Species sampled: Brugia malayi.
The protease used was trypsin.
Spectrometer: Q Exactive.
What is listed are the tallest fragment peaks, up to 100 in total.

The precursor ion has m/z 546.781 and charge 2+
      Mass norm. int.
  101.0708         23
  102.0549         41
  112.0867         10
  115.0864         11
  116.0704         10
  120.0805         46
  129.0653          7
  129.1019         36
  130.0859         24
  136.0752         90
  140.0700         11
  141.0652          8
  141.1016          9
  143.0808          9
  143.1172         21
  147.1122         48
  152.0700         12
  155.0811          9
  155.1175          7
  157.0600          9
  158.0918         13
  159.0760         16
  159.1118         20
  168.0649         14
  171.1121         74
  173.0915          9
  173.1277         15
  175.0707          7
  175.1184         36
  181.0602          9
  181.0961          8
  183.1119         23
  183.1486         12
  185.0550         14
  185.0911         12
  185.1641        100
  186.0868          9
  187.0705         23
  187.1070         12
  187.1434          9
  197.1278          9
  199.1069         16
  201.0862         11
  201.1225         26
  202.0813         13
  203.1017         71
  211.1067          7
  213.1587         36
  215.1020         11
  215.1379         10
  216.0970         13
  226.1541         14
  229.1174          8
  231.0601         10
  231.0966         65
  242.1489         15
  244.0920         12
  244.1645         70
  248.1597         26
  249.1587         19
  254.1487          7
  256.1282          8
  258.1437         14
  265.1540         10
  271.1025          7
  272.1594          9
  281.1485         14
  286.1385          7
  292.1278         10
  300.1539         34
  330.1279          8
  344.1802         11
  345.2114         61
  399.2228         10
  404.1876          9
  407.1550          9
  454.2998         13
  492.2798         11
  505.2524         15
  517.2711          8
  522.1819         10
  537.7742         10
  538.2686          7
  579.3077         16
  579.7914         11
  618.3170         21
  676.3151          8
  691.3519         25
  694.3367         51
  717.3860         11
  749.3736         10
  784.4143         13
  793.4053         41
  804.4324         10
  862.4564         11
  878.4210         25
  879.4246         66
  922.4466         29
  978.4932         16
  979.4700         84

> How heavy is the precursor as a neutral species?
The calculation (m/z − 1.00728) × 2 returns 1091.547 Da.

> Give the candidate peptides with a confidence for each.
  LGEVDSFPTK, probability 99%

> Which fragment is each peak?
147.1122: y1, 248.1597: y2, 345.2114: y3, 492.2798: y4, 579.3077: y5, 694.3367: y6, 793.4053: y7, 922.4466: y8, 979.4700: y9, 171.1121: b2, 300.1539: b3, 399.2228: b4, 129.1019: y1-H2O, 130.0859: y1-NH3, 143.1172: a2, 272.1594: a3, 537.7742: p-H2O++, 538.2686: p-NH3++, 286.1385: internal-GEV, 102.0549: immonium E, 120.0805: immonium F

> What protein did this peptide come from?
hexokinase (Bm7152, A0A1I9G0N7), residues 365 to 374; it is shared, with other genes numbering 1.